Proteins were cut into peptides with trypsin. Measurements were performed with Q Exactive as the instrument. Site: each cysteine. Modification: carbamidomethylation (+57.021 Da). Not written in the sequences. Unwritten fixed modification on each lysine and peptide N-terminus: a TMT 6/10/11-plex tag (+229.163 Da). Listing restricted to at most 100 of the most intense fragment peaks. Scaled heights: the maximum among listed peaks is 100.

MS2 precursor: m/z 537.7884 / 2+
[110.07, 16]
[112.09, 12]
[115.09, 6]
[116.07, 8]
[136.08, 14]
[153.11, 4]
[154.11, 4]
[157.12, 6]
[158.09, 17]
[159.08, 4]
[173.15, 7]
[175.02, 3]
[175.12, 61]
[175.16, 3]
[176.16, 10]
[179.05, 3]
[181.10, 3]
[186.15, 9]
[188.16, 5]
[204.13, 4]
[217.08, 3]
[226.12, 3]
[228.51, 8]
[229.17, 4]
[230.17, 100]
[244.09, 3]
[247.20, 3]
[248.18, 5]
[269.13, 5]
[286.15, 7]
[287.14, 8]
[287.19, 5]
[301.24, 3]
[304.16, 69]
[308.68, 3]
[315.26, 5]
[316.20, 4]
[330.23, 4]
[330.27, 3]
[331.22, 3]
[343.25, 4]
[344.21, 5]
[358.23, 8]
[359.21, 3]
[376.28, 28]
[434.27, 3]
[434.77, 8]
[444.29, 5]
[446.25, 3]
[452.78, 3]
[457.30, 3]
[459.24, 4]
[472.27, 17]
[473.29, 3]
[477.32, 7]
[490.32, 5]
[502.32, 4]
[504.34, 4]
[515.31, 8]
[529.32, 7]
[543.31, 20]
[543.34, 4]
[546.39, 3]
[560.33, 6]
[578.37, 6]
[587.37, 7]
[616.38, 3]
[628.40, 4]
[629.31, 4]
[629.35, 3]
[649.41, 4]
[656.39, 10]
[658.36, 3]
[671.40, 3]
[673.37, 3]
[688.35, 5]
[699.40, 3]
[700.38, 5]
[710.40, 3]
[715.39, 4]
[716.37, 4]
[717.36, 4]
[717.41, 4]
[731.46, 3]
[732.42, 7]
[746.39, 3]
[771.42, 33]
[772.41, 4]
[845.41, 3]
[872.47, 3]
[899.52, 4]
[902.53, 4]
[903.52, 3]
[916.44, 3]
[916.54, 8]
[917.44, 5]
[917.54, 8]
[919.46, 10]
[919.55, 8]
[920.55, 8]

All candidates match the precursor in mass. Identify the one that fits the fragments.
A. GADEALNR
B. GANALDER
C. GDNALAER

(B)
The counts of b and y ions that match are 4 for A, 9 for B and 6 for C.

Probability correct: 99%
Marked peaks:
imm(R-NH3): 112.09
y1-NH3: 158.09
y1: 175.12
whole tag: 230.17
y2-H2O: 286.15
y2-NH3: 287.14
b1: 287.19
y2: 304.16
a2: 330.23
b2: 358.23
b3: 472.27
a4: 515.31
b4: 543.31
a5: 628.40
b5: 656.39
y6: 717.36
b6: 771.42